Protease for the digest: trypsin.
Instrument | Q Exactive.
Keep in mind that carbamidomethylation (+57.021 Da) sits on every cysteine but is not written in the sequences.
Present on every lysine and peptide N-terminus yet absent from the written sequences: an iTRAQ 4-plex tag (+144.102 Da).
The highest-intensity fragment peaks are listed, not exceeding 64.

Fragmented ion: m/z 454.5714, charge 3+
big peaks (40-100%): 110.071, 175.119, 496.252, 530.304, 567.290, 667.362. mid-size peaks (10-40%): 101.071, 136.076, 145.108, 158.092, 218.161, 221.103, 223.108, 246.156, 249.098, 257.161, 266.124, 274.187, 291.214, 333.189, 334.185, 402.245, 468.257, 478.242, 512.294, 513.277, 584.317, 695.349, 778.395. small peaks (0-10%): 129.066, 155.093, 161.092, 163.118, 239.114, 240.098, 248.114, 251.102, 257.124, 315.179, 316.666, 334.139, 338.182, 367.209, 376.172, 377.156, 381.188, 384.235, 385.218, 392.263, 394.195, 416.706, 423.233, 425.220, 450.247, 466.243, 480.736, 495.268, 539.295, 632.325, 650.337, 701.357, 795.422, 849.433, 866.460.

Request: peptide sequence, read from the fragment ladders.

The precursor appears at m/z 454.5714 with charge 3+; its neutral mass is 1360.692 Da.

y ladder as read from the C-terminus, with water plus a proton (19.018) as the base:
y1 175.119: +156.101 = R
y2 274.187: +99.068 = V
y3 402.245: +128.058 = Q
y4 530.304: +128.059 = Q
y5 667.362: +137.058 = H
y6 795.422: +128.060 = Q
y7 866.460: +71.038 = A
The gap from the last y ion to the whole peptide (MH+) is 495.24, which corresponds to a gap of unknown composition

b series from the N-terminal end, starting value H+ (1.007):
b1 246.156: +245.149 = T with the terminal +144.10
b2 333.189: +87.033 = S
b3 496.252: +163.063 = Y
b4 567.290: +71.038 = A
b5 695.349: +128.059 = Q

The spectrum matches TSYAQHQQVR, whose calculated mass is 1360.697 Da.

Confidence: confident, 99%
Assignments: imm Q 101.071; imm H 110.071; imm Y 136.076; intact tag 145.108; y1-NH3 158.092; y1 175.119; a1 218.161; int. SY-CO 223.108; b1 246.156; int. SY 251.102; int. QQ 257.124; y2-NH3 257.161; int. QH 266.124; y2 274.187; b2-H2O 315.179; b2 333.189; y5²⁺ 334.185; y3-H2O 384.235; y3-NH3 385.218; y3 402.245; b6²⁺ 416.706; y7-NH3²⁺ 425.220; a3 468.257; b3-H2O 478.242; b7²⁺ 480.736; b3 496.252; y4-H2O 512.294; y4-NH3 513.277; y4 530.304; a4 539.295; b4 567.290; y5-NH3 650.337; y5 667.362; b5 695.349; y6-NH3 778.395; y6 795.422; y7-NH3 849.433; y7 866.460